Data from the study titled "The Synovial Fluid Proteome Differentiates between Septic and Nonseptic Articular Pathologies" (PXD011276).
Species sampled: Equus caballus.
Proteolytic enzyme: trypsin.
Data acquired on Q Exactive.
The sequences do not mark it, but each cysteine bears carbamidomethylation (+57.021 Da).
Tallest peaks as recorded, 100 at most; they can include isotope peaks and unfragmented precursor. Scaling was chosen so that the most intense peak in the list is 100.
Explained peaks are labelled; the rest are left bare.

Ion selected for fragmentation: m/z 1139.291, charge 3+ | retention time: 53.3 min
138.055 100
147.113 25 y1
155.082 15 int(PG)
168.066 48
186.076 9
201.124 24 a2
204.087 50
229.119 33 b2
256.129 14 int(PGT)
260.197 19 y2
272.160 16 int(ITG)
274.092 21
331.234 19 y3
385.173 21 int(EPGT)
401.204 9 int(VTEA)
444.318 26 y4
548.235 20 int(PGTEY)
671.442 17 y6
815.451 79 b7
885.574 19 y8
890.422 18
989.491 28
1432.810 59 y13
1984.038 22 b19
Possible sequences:
1. EVVPRPHPGVTEATITGLEPGTEYTIQVIAIK (prob. 0.90)
PTMs: none
Molecular formula: C154H251N39O48
Intensity explained: 62%
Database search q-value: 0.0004